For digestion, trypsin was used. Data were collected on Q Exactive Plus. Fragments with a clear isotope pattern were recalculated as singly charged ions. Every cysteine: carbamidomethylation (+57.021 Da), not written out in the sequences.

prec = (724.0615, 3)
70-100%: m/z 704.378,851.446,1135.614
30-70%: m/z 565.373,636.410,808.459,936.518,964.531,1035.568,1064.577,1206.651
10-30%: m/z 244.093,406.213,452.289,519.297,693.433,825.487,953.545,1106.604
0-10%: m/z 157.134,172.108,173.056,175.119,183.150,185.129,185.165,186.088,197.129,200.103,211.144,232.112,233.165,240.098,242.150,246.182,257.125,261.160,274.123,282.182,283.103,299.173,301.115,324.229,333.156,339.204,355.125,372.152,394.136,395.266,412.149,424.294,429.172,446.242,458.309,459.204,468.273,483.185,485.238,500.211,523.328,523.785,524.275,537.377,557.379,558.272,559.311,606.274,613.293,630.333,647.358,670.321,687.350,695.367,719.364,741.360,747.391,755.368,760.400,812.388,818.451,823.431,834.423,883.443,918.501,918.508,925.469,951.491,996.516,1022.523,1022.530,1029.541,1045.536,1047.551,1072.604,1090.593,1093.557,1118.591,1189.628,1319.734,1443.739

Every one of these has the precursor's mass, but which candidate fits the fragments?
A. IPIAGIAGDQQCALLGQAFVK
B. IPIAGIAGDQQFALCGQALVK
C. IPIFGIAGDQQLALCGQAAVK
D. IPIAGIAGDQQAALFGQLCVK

Chosen: D (IPIAGIAGDQQAALFGQLCVK).

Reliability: 0.95
Lower-ranked matches: PIIAGIAGDQQAALFGQLCVK (0.05)
Annotated peaks, taking the likeliest candidate: 851.446: y7, 704.378: y6, 1135.614: b12, 1064.577: b11, 964.531: y8, 936.518: b10, 1035.568: y9, 808.459: b9, 565.373: b6, 1206.651: b13, 636.410: b7, 406.213: y3, 1106.604: y10, 519.297: y4, 452.289: b5, 693.433: b8, 244.093: internal-DQ, 647.358: y5, 1118.591: b12-17, 372.152: internal-DQQ, 333.156: internal-FGQ, 395.266: b4, 537.377: a6, 282.182: internal-PIA, 523.328: internal-PIAGIA, 211.144: b2, 324.229: b3, 301.115: internal-GDQ, 339.204: internal-PIAG, 1047.551: b11-17, 173.056: internal-GD, 630.333: y5-17, 183.150: a2, 299.173: internal-GQL, 246.182: y2, 1319.734: b14, 257.125: internal-QQ, 233.165: internal-LF-28, 446.242: internal-LFGQ, 1189.628: b13-17, 186.088: internal-GQ, 157.134: internal-IA-28, 918.501: b10-18, 429.172: internal-GDQQ, 274.123: internal-LC, 424.294: a5, 185.129: internal-IA, 200.103: internal-QA, 261.160: internal-LF, 834.423: y7-17, 242.150: internal-QL, 687.350: y6-17, 459.204: internal-GQLC, 172.108: internal-QA-28